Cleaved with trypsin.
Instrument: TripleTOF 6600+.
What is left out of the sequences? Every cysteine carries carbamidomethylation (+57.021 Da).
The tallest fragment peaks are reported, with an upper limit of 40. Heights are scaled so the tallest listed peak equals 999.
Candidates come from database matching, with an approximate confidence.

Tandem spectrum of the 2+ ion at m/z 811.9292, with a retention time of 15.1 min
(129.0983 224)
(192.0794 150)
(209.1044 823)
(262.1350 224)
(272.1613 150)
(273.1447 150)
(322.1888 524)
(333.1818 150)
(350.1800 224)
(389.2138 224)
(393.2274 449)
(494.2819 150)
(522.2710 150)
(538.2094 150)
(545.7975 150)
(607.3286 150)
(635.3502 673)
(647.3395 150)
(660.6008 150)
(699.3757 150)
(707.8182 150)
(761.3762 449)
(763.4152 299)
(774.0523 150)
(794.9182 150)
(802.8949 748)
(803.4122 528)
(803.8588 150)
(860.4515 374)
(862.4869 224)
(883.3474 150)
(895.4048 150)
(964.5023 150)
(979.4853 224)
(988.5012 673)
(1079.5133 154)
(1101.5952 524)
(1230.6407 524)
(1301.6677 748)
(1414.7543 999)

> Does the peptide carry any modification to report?
No, none to report.

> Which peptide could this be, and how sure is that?
#1 AHLAEIQVNGGSIADK (0.99)

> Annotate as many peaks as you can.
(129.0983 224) [none]
(192.0794 150) [none]
(209.1044 823) [b2]
(262.1350 224) [none]
(272.1613 150) [internal SIA]
(273.1447 150) [none]
(322.1888 524) [b3]
(333.1818 150) [y3]
(350.1800 224) [none]
(389.2138 224) [none]
(393.2274 449) [b4]
(494.2819 150) [none]
(522.2710 150) [b5]
(538.2094 150) [none]
(545.7975 150) [none]
(607.3286 150) [none]
(635.3502 673) [b6]
(647.3395 150) [y7]
(660.6008 150) [none]
(699.3757 150) [y14-NH3++]
(707.8182 150) [none]
(761.3762 449) [y8]
(763.4152 299) [b7]
(774.0523 150) [none]
(794.9182 150) [none]
(802.8949 748) [none]
(803.4122 528) [parent-NH3++]
(803.8588 150) [none]
(860.4515 374) [y9]
(862.4869 224) [b8]
(883.3474 150) [none]
(895.4048 150) [none]
(964.5023 150) [none]
(979.4853 224) [none]
(988.5012 673) [y10]
(1079.5133 154) [none]
(1101.5952 524) [y11]
(1230.6407 524) [y12]
(1301.6677 748) [y13]
(1414.7543 999) [y14]

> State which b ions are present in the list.
b2, b3, b4, b5, b6, b7 and b8.

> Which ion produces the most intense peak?
The ion at m/z 1414.7543 is y14, corresponding to the last 14 residues (LAEIQVNGGSIADK), charge 1+.